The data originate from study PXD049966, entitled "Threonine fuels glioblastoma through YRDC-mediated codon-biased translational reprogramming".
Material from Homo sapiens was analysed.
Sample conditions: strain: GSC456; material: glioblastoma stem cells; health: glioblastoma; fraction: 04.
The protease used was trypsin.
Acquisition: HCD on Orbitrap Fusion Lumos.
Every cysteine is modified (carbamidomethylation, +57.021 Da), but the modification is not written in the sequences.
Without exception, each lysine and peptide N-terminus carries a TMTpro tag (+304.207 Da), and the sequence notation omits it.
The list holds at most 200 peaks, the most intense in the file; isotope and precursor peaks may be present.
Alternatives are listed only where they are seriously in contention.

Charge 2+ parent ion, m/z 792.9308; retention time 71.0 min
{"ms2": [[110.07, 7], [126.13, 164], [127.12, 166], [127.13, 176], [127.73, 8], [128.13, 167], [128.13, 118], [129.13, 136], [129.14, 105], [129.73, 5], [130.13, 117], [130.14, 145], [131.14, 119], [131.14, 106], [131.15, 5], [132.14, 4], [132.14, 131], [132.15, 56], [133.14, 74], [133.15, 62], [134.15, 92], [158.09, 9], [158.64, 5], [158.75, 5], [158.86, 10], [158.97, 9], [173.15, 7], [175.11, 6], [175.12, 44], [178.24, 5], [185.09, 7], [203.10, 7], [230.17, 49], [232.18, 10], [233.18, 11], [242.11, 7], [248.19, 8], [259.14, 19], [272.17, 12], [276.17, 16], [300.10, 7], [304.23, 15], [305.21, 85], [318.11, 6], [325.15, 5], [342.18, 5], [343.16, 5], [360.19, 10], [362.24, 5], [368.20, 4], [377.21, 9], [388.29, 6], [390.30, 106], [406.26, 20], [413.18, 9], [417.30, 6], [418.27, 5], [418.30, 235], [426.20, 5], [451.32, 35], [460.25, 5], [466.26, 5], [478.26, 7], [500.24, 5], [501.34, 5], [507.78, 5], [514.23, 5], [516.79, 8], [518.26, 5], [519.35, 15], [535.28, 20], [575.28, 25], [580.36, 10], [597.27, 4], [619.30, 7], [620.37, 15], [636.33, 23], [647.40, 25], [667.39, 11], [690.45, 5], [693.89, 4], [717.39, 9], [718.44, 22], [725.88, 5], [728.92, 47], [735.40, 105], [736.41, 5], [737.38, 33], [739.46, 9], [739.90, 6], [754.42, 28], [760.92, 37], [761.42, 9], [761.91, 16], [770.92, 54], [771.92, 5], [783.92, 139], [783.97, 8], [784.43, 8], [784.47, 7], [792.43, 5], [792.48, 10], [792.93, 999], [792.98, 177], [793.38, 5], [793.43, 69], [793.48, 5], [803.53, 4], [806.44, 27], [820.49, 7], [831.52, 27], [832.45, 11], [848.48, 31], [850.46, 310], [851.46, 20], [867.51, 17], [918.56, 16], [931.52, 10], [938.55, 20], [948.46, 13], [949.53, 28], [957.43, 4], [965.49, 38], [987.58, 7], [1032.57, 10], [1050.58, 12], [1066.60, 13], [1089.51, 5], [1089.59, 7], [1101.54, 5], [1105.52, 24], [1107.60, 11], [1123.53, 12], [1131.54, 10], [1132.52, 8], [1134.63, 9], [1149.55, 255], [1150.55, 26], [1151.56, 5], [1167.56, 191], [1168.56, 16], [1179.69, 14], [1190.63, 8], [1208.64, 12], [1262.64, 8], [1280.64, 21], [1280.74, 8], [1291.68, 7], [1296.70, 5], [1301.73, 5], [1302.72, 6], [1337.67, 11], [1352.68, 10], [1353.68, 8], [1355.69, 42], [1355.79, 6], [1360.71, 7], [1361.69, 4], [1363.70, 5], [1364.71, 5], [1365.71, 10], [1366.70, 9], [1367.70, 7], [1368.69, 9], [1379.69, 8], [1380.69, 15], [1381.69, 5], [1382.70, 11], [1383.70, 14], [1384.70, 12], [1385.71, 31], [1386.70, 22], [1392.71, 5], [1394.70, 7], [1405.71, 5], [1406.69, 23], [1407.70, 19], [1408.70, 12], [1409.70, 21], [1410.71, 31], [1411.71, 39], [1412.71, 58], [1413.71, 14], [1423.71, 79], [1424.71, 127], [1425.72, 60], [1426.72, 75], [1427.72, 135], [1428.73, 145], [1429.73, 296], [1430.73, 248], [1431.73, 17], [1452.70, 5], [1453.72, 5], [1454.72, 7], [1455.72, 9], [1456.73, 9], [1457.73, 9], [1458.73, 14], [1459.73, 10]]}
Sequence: LW(ox)DLTTGTTTR (0.90)
Modified residues: oxidation on W2
Formula: C63[13C]7H114N16[15N]2O23
Calculated mass: 1583.8480 Da
Cleavages seen: 10 of 10
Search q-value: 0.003
Precursor neutral mass: 1583.847 Da
Ion assignments: 792.93 precursor(2+), 850.46 y8, 1149.55 y10-H2O, 418.30 b1, 1167.56 y10, 127.13 tag reporter, 128.13 tag reporter, 127.12 tag reporter, 126.13 tag reporter, 130.14 tag reporter, 783.92 precursor-H2O(2+), 129.13 tag reporter, 132.14 tag reporter, 131.14 tag reporter, 128.13 tag reporter, 130.13 tag reporter, 131.14 tag reporter, 390.30 a1, 129.14 tag reporter, 735.40 b3, 134.15 tag reporter, 305.21 tag ion, 133.14 tag reporter, 793.43 precursor(2+) M+1, 133.15 tag reporter, 132.15 tag reporter, 175.12 y1, 965.49 y9, 737.38 y7, 848.48 b4, 949.53 b5, 1150.55 y10-H2O M+1, 575.28 y10-H2O(2+), 636.33 y6, 535.28 y5, 851.46 y8 M+1, 259.14 y2-NH3, 1168.56 y10 M+1, 276.17 y2, 620.37 b2, 948.46 y9-NH3, 1208.64 b8, 1050.58 b6, 832.45 y8-H2O, 1107.60 b7, 931.52 b5-H2O, 1032.57 b6-H2O, 360.19 y3-NH3, 158.09 y1-NH3, 377.21 y3, 717.39 b3-H2O, 1190.63 b8-H2O, 784.43 precursor-H2O(2+) M+1, 1291.68 b9-H2O, 1089.59 b7-H2O, 478.26 y4, 619.30 y6-NH3, 203.10 internal TT, 185.09 internal TT-H2O, 820.49 a4, 318.11 internal W(ox)D, 175.11 internal TT-CO, 518.26 y5-NH3, 1151.56 y10-H2O M+2, 131.15 tag reporter, 460.25 y4-H2O, 736.41 b3 M+1, 132.14 tag reporter